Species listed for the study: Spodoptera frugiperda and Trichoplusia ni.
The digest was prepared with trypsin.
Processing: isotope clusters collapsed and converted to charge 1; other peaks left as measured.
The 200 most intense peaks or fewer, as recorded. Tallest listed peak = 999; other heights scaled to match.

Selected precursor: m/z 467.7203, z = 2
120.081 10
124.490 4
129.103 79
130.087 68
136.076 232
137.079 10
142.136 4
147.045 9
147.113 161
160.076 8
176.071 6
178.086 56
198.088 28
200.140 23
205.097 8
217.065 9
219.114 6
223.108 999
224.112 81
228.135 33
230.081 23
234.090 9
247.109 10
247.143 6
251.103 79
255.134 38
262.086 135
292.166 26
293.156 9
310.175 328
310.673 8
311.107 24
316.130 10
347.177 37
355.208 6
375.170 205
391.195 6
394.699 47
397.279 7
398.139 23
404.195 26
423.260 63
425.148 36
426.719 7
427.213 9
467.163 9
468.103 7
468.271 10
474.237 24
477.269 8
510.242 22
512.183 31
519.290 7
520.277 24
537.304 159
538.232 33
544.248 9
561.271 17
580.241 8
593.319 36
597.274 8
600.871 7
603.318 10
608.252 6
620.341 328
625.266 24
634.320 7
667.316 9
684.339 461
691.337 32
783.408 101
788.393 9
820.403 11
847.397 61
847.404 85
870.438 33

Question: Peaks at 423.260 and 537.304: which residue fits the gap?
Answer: The difference is 114.044, which corresponds to asparagine (N), residue mass 114.043.

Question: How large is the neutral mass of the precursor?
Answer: The value is 933.426 Da, the product of (m/z − 1.00728) and 2.

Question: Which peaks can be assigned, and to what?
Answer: y1 (147.113), y2 (310.175), y3 (423.260), y4 (537.304), y5 (684.339), y6 (847.404), b2 (251.103), b3 (398.139), b4 (512.183), b5 (625.266), y1-H2O (129.103), y1-NH3 (130.087), y2-H2O (292.166), y4-H2O (519.290), y4-NH3 (520.277), y5-CH4SO (620.341), y5-NH3 (667.316), y6-CH4SO (783.408), b5-CH4SO (561.271), a2 (223.108), a5 (597.274), internal-NI-CO (200.140), internal-NI (228.135), internal-M(ox)N-CO (234.090), internal-M(ox)N (262.086), internal-YM(ox) (311.107), internal-M(ox)NI (375.170), internal-NIY (391.195), internal-YM(ox)N (425.148), internal-YM(ox)NI (538.232), immonium Y (136.076), immonium Y isotope (137.079), a2 isotope (224.112)

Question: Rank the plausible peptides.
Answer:
#1 SYM(ox)NIYK (99%)

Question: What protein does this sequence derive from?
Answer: Atlastin isoform X1 (LOC118275451, A0A9R0DDF6, Spodoptera frugiperda), residues 363 to 369; the same sequence is also encoded elsewhere (other genes: 3).

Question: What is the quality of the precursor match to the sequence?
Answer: Expected m/z 467.7206; deviation -0.6 ppm.

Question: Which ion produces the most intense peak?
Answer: The peak at m/z 223.108 is a2: the first 2 residues (SY), charge 1+, minus CO.